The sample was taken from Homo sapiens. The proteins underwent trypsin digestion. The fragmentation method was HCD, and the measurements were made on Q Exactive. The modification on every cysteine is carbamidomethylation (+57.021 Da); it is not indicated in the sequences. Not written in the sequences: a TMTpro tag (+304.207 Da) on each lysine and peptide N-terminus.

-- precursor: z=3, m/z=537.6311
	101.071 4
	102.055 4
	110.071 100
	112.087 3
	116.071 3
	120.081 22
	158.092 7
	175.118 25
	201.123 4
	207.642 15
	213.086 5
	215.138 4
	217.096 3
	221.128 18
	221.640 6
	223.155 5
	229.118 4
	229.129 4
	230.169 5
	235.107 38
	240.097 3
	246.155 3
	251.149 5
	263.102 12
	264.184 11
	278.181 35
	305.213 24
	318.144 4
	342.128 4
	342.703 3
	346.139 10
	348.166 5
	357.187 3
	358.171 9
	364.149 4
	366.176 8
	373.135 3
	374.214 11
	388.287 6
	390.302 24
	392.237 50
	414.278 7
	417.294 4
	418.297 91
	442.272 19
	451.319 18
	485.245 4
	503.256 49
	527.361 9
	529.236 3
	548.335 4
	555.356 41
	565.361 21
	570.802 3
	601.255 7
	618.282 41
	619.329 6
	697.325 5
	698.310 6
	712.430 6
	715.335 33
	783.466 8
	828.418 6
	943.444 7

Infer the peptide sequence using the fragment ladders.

Neutral mass 1609.871 Da (precursor m/z 537.6311, 3+).

y series read C-terminus first; origin at water plus a proton (19.018):
y1 175.118: +156.100 = R
y2 246.155: +71.037 = A
y3 374.214: +128.059 = Q
y4 503.256: +129.042 = E
y5 618.282: +115.026 = perhaps D
y6 715.335: +97.053 = P
y7 828.418: +113.083 = L/I
y8 943.444: +115.026 = D
Difference between MH+ and the last y ion: 667.43 = a stretch that the mass alone does not identify

Reading from the N-terminal end, the b series starts at a proton (1.007):
b1 418.297: +417.290 = L/I with the terminal +304.21
b2 555.356: +137.059 = H
b4 783.466: +228.110 = a gap that could be D + L/I, or E + V, or M + P

Between the cleavages of b 555.356 and y 943.444, by the precursor mass: 113.09 = L/I

That gives LHLDLP[gap 115.026]EQAR; these steps do not settle the rest. Each L may be isoleucine.

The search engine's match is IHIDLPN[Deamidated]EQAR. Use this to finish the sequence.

115.026 Da is N[Deamidated], whose residues add up to 115.027.
The peptide's calculated mass is 1609.875 Da.

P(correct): 99%
Matched peaks: [(110.07, "imm H"), (418.30, "b1"), (392.24, "b4++"), (503.26, "y4"), (618.28, "y5"), (555.36, "b2"), (278.18, "b2++"), (715.34, "y6"), (175.12, "y1"), (305.21, "intact tag"), (390.30, "a1"), (374.21, "y3"), (527.36, "a2"), (358.17, "y6++"), (783.47, "b4"), (366.18, "internal-HID"), (943.44, "y8"), (158.09, "y1-NH3"), (601.26, "y5-NH3"), (698.31, "y6-NH3"), (828.42, "y7"), (697.33, "y6-H2O"), (223.16, "internal-HI-CO"), (213.09, "internal-PN[Deamidated]"), (251.15, "internal-HI"), (229.12, "internal-ID"), (101.07, "imm Q"), (229.13, "y2-NH3"), (102.06, "imm E"), (342.13, "internal-PN[Deamidated]E"), (485.25, "y4-H2O"), (201.12, "internal-ID-CO"), (357.19, "y3-NH3"), (246.16, "y2"), (112.09, "imm R-NH3"), (373.14, "internal-N[Deamidated]EQ")]